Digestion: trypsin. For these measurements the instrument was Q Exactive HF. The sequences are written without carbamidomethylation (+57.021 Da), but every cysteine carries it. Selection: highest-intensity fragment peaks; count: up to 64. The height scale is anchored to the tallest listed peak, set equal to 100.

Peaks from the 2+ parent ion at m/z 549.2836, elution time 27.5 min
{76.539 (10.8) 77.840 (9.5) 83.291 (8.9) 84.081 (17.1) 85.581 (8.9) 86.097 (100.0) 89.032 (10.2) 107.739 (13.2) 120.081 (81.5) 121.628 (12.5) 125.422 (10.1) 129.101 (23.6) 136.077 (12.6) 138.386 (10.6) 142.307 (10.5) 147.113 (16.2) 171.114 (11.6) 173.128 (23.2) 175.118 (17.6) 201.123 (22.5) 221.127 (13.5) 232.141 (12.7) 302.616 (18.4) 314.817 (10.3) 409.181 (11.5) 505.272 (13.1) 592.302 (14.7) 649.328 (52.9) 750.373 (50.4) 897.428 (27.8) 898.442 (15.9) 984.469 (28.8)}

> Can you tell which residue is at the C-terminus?
R = arginine.

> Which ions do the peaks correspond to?
175.118 y(1), 232.141 y(2), 505.272 y(5), 592.302 y(6), 649.328 y(7), 750.373 y(8), 984.469 y(10), 201.123 b(2), 173.128 a(2), 86.097 L/I immonium, 120.081 F immonium

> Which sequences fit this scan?
ISFTGSTATGR
How sure: good
Next best: LSFTGSTATGR, speculative

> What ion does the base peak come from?
The peak at m/z 86.097 is the ion L/I immonium, which here means the immonium ion of leucine or isoleucine.

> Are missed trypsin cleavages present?
Missed sites: 0.